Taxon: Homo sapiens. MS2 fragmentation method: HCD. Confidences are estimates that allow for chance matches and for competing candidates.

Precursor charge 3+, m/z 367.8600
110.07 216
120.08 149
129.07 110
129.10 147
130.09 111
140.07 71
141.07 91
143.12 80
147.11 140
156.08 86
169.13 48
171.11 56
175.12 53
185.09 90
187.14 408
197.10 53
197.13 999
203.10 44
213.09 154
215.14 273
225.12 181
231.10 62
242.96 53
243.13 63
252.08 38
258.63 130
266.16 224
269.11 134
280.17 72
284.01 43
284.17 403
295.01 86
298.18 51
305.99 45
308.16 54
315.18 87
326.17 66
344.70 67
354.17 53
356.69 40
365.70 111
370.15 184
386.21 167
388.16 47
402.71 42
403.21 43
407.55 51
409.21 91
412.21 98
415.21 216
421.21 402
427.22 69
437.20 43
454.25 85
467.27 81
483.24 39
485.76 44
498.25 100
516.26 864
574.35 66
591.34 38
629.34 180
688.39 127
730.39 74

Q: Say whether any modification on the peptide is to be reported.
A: Modifications to report: none.

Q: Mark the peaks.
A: 110.07 (imm. H), 129.10 (y1-H2O), 130.09 (y1-NH3), 147.11 (y1), 203.10 (ET-CO internal), 213.09 (ET-H2O internal), 215.14 (a2), 225.12 (b2-H2O), 231.10 (ET internal), 243.13 (b2), 258.63 (y4 2+), 266.16 (y2-H2O), 269.11 (MH internal), 284.17 (y2), 315.18 (y5 2+), 354.17 (b3-H2O), 356.69 (y6-H2O 2+), 365.70 (y6 2+), 370.15 (TMH internal), 415.21 (y3), 421.21 (y7-H2O 2+), 483.24 (ITMH internal), 498.25 (y4-H2O), 516.26 (y4), 629.34 (y5), 730.39 (y6)

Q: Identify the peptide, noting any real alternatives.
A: ELETITMHK, probability 90%

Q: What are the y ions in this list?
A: y1, y2, y3, y4, y5 and y6.

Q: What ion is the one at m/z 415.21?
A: m/z 415.21 is assigned as y3, that is, the last 3 residues (MHK), charge 1+.

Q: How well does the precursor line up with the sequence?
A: The computed m/z is 367.8585; the error is therefore +4.1 ppm.